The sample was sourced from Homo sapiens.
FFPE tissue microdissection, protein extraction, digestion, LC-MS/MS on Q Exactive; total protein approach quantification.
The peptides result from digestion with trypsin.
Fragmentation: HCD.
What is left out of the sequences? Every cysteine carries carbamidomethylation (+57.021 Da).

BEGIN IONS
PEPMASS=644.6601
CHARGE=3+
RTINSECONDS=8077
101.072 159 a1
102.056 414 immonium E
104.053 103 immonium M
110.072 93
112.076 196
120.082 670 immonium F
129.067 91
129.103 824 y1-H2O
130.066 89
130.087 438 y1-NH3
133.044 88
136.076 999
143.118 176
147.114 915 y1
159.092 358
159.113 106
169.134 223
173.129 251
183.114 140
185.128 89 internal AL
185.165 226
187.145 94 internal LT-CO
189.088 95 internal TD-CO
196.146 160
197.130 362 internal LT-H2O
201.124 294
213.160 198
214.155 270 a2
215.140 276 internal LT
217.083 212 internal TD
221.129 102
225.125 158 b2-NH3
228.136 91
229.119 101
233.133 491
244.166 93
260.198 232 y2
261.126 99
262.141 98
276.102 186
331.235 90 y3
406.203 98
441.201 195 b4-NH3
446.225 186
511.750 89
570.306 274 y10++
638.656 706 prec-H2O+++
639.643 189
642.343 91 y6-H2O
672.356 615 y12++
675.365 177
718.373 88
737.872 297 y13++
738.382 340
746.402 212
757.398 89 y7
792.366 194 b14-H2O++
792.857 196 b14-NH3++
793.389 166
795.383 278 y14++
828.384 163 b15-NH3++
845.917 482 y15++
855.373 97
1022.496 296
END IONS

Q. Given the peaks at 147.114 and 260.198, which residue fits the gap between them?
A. Gap: 113.084 | Match: leucine or isoleucine (L/I) | Residue mass: 113.084

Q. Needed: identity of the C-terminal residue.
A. Lysine (K).

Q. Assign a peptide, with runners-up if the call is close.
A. QLTDMGFPREPAEEALK
Match probability: 99%

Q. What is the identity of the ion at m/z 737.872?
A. The identity of the m/z 737.872 peak is y13++: the last 13 residues (MGFPREPAEEALK), charge 2+.